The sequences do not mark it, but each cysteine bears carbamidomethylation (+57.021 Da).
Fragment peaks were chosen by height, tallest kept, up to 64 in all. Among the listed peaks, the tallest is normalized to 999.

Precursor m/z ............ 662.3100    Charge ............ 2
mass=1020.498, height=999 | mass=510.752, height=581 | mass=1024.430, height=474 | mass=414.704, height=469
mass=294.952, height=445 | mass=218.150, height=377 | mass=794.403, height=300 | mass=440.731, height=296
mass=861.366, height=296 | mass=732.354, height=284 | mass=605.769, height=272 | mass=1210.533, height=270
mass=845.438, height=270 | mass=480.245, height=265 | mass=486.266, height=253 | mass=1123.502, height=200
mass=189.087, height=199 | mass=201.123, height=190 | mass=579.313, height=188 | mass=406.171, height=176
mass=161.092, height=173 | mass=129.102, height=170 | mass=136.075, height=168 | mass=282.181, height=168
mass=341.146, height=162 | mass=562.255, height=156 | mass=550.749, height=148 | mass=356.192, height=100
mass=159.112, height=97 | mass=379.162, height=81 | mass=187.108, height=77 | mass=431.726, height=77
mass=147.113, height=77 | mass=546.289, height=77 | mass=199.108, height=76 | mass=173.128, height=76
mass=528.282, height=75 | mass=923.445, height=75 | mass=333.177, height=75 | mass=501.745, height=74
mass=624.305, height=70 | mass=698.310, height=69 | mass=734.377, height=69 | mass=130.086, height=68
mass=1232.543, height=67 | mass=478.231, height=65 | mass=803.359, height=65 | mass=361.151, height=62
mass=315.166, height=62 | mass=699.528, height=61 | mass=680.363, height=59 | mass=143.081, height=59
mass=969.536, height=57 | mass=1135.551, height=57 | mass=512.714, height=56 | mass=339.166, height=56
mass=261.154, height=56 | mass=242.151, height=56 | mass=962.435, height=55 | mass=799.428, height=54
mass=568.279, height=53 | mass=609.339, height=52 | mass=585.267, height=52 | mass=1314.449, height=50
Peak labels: 147.113 is y1+, 218.150 is y2+, 333.177 is y3+, 480.245 is y4+, 579.313 is y5+, 680.363 is y6+, 794.403 is y7+, 923.445 is y8+, 1020.498 is y9+, 510.752 is y9++, 189.087 is b2+, 129.102 is y1-H2O+, 130.086 is y1-NH3+, 201.123 is y2-NH3+, 315.166 is y3-H2O+, 501.745 is y9-H2O++, 161.092 is a2+, 341.146 is int PEN
Top hit: TSN(deam)PENTVFDAK (prob. 0.80); or TSNPENTVFDAK picked at isotope +1 (prob. 0.10)
Source protein: Endoplasmic reticulum chaperone BiP (HSPA5, P11021) | Location: 85-96 | Organism: Homo sapiens

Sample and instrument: The material is from Homo sapiens. Fragmentation technique: HCD.